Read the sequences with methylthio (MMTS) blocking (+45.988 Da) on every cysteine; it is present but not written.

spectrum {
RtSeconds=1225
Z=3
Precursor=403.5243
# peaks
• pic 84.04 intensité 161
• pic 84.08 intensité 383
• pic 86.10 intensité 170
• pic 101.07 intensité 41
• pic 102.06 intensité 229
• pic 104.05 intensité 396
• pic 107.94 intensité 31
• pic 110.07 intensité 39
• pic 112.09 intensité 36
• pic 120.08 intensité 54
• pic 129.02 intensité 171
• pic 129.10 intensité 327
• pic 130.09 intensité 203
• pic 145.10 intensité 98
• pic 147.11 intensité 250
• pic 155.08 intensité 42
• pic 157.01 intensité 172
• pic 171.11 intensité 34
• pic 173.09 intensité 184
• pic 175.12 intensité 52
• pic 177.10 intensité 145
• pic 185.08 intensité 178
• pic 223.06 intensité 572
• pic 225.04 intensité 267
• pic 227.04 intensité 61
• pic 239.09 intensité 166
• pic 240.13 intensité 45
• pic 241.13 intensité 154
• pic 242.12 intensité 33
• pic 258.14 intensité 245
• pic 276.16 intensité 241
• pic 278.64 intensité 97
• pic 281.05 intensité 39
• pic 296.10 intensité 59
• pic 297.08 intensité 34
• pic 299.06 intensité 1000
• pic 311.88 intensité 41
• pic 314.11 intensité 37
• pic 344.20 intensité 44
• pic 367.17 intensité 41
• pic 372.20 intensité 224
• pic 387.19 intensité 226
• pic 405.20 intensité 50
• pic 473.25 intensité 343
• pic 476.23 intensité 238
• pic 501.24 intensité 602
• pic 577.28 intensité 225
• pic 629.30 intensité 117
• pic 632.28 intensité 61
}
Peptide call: TRNEMTAEEK [0.99]
Molecular formula: C47H81N15O20S
Theoretical neutral mass: 1207.5503 Da
Backbone bonds with an ion: 7 of 9
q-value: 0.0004
Protein: FACT complex subunit SPT16 (SUPT16H, Q9Y5B9)
Protein positions: 464-473
Species: Homo sapiens
Labelled peaks: y1 = 147.11 | y2 = 276.16 | y3 = 405.20 | y4 = 476.23 | y5 = 577.28 | b3 = 372.20 | b4 = 501.24 | b5 = 632.28 | b6++ = 367.17 | y1-H2O = 129.10 | y1-NH3 = 130.09 | y2-H2O = 258.14 | y3-H2O = 387.19 | b2-NH3 = 241.13 | b4-H2O++ = 242.12 | a3 = 344.20 | a4 = 473.25 | E-H2O immonium = 84.04 | K-NH3 immonium = 84.08 | E immonium = 102.06 | M immonium = 104.05 | R-NH3 immonium = 112.09

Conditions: This sample is of Homo sapiens origin. Conditions of this sample: material: nuclear extract of leukemia cells; treatment: anti-BRD4 pull-down; extract: BRD4 immunopurification, on-bead digest. Protein digestion was performed with trypsin. Instrument: Q Exactive; fragmentation: HCD.